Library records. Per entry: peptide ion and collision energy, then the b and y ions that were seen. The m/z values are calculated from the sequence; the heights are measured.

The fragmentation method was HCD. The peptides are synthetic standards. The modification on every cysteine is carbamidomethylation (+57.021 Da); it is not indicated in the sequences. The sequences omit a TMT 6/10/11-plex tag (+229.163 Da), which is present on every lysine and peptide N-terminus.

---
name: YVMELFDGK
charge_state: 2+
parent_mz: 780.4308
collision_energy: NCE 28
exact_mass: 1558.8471
mz: [376.276,393.234,433.297,492.302,548.324,623.342,695.393,752.385,808.477,865.469,937.519,1012.538,1068.560,1127.564,1167.628]
intensity: [6,27,100,22,14,12,22,23,15,16,12,6,22,55,17]
assignment: ["y1","b1","y2","b2","y3","b3","y4","b4","y5","b5","y6","b6","y7","b7","y8"]

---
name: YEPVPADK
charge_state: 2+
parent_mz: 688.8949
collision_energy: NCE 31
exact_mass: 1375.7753
mz: [330.200,376.276,393.234,491.303,522.276,562.340,619.329,659.393,718.397,758.461,855.514,886.487,984.556,1001.514]
intensity: [5,69,31,7,100,3,7,89,49,4,92,3,13,47]
assignment: ["y4^2+","y1","b1","y2","b2","y3","b3","y4","b4","y5","y6","b6","y7","b7"]

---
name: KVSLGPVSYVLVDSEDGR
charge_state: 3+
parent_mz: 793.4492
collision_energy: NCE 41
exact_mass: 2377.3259
mz: [175.119,232.140,294.218,343.752,347.167,387.268,443.810,472.321,476.210,520.847,563.242,570.381,587.428,613.897,678.269,695.429,744.963,773.529,777.337,801.505,886.613,890.421,943.634,989.490,1139.755,1152.553,1226.787,1239.585,1338.654,1435.706,1492.728]
intensity: [13,100,10,10,18,46,26,88,2,20,59,45,16,51,16,12,6,12,16,1,8,19,16,8,2,4,3,7,1,2,1]
assignment: ["y1","y2","b1^2+","b2^2+","y3","b3^2+","b4^2+","b5^2+","y4","b6^2+","y5","b7^2+","b1","b8^2+","y6","b9^2+","b10^2+","b3","y7","b11^2+","b4","y8","b5","y9","b7","y10","b8","y11","y12","y13","y14"]

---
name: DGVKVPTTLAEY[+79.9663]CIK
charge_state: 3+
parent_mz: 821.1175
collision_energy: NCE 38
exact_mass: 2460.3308
mz: [345.197,376.276,402.219,429.776,479.310,489.360,501.287,578.361,628.884,649.390,685.426,720.945,785.466,858.545,892.420,957.613,986.996,1021.463,1059.078,1092.500,1205.584,1504.732]
intensity: [28,100,8,35,70,27,11,30,47,24,41,33,29,17,18,23,7,16,6,27,11,14]
assignment: ["b1","y1","b2","b4^2+","b5^2+","y2","b3","b7^2+","b8^2+","y3","b9^2+","b10^2+","b11^2+","b4","y4","b5","b13^2+","y5","y14^2+","y6","y7","y10"]

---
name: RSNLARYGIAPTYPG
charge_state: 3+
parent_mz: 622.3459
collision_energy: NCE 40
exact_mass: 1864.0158
mz: [173.092,336.155,386.271,464.288,574.330,587.346,630.872,666.391,714.917,765.441,771.467]
intensity: [100,4,4,2,4,1,8,14,3,9,1]
assignment: ["y2","y3","b1","b6^2+","b8^2+","b3","b9^2+","b10^2+","b11^2+","b12^2+","b5"]

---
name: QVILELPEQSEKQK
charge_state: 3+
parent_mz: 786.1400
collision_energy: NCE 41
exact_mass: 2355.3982
mz: [358.229,376.276,431.300,457.297,495.821,504.334,539.337,570.381,603.366,667.888,683.465,716.414,772.956,812.508,837.477,861.592,894.019,925.592,990.635,1077.667,1205.725,1334.768,1431.821,1544.905]
intensity: [100,21,6,81,2,17,3,63,4,2,35,14,3,49,1,7,1,11,3,6,2,2,10,1]
assignment: ["b1","y1","y3^2+","b2","y4^2+","y2","y5^2+","b3","y6^2+","y7^2+","b4","y8^2+","y9^2+","b5","y10^2+","y3","y11^2+","b6","y4","y5","y6","y7","y8","y9"]

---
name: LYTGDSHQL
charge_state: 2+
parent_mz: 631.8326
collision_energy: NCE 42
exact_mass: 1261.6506
mz: [132.102,260.160,343.254,397.219,484.251,502.256,506.318,607.365,664.387,779.414,866.446,1003.505]
intensity: [6,4,24,4,2,3,24,13,10,100,52,3]
assignment: ["y1","y2","b1","y3","y4","b7^2+","b2","b3","b4","b5","b6","b7"]

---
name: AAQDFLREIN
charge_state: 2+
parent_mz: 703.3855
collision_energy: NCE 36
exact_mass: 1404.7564
mz: [133.061,246.145,301.207,372.244,500.303,516.295,531.289,580.817,615.330,637.359,762.398,791.441,875.482,906.468,1034.526,1105.564]
intensity: [12,6,35,19,14,37,4,61,100,32,32,34,12,3,3,7]
assignment: ["y1","y2","b1","b2","b3","b7^2+","y4","b8^2+","b4","b9^2+","b5","y6","b6","y7","y8","y9"]

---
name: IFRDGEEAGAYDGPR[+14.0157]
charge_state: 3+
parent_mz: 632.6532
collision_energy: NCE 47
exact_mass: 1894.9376
mz: [172.108,189.135,286.187,323.716,343.209,343.254,381.229,409.740,458.236,474.261,490.323,538.782,574.301,602.812,621.299,638.330,646.424,692.336,749.358,761.451,777.375,820.395,947.515,949.437,1076.557,1135.501,1204.616]
intensity: [14,40,5,3,100,21,7,1,5,5,12,9,5,17,4,9,1,2,6,1,3,4,2,2,1,2,2]
assignment: ["y3^2+","y1","y2","b3^2+","y3","b1","b4^2+","b5^2+","y4","b6^2+","b2","b7^2+","b8^2+","b9^2+","y5","b10^2+","b3","y6","y7","b4","b12^2+","y8","b6","y9","b7","y11","b9"]

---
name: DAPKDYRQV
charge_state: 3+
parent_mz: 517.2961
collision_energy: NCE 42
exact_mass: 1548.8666
mz: [118.086,246.145,345.197,402.246,416.234,435.776,493.290,565.309,567.827,574.821,603.346,652.872,680.336]
intensity: [1,2,31,2,16,16,100,56,6,10,14,2,3]
assignment: ["y1","y2","b1","y3","b2","b4^2+","b5^2+","y4","y7^2+","b6^2+","y8^2+","b7^2+","y5"]

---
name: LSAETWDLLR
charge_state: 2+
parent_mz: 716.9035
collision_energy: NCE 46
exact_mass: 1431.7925
mz: [175.119,288.203,343.254,401.287,430.286,501.323,516.314,630.366,702.393,731.414,803.441,917.493,932.484,1003.521,1032.520,1090.553]
intensity: [100,12,31,66,30,25,5,47,4,24,7,2,1,2,19,4]
assignment: ["y1","y2","b1","y3","b2","b3","y4","b4","y5","b5","y6","b6","y7","y8","b7","y9"]

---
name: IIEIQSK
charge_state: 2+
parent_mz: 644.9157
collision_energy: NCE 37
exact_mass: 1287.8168
mz: [343.254,376.276,456.338,463.308,585.381,591.366,698.465,704.450,826.524,833.493,913.556,946.577]
intensity: [100,51,37,40,71,46,23,34,26,43,11,77]
assignment: ["b1","y1","b2","y2","b3","y3","b4","y4","b5","y5","b6","y6"]

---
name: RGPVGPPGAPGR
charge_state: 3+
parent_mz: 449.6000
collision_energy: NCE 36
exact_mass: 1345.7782
mz: [165.100,175.119,193.639,222.150,270.676,277.656,320.211,326.182,329.193,348.721,386.271,397.248,400.230,443.293,445.774,457.252,474.285,509.803,540.346,554.305,558.330,586.841,639.414,651.357,696.435,708.379,807.447,904.500,947.562,961.521,1018.600]
intensity: [1,21,5,8,6,16,4,18,11,22,3,26,5,1,5,21,34,29,2,100,2,9,5,13,17,16,2,4,2,4,2]
assignment: ["y3^2+","y1","b1^2+","b2^2+","b3^2+","y6^2+","b4^2+","y7^2+","y3","b5^2+","b1","b6^2+","y4","b2","b7^2+","y5","b8^2+","b9^2+","b3","y6","b10^2+","b11^2+","b4","y7","b5","y8","y9","y10","b8","y11","b9"]

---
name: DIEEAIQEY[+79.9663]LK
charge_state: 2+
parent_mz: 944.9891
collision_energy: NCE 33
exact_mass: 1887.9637
mz: [345.197,376.276,458.281,489.360,587.324,716.366,732.389,787.404,861.432,900.488,989.491,1028.546,1102.575,1157.589,1173.612,1302.654,1400.618,1431.697,1513.703,1544.781]
intensity: [75,100,52,30,55,70,33,88,24,84,5,29,28,30,32,12,14,9,16,18]
assignment: ["b1","y1","b2","y2","b3","b4","y3","b5","y4","b6","y5","b7","y6","b8","y7","y8","b9","y9","b10","y10"]